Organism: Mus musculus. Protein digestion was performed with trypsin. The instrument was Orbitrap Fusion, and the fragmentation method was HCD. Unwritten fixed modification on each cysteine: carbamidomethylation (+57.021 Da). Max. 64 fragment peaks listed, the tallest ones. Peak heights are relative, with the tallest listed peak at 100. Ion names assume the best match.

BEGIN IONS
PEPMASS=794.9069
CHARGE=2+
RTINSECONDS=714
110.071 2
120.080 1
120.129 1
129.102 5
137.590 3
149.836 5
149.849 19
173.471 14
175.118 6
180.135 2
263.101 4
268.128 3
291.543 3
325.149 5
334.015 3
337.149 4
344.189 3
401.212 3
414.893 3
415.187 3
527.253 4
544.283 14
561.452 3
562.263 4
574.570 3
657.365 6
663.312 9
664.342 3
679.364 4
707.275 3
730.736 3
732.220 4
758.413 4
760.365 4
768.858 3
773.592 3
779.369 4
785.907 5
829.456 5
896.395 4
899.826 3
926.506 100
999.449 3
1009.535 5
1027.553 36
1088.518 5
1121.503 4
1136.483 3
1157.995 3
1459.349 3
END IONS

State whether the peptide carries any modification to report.
Yes, it bears a diglycine remnant of ubiquitin on K4.

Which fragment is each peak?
{"y1 +R": 175.118, "y5": 544.283, "y6 +L": 657.365, "y7 +T": 758.413, "y8 +A": 829.456, "y9 +P": 926.506, "y10 +T": 1027.553, "b2 +FD": 263.101, "b4 +GK(gg)": 562.263, "b5 +T": 663.312, "b6 +P": 760.365, "y5-NH3": 527.253, "y10-H2O": 1009.535, "precursor-H2O^2+": 785.907, "internal GK(gg)T": 401.212, "immonium F": 120.080}

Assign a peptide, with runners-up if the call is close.
FDGK(gg)TPATLGPNTR (99%)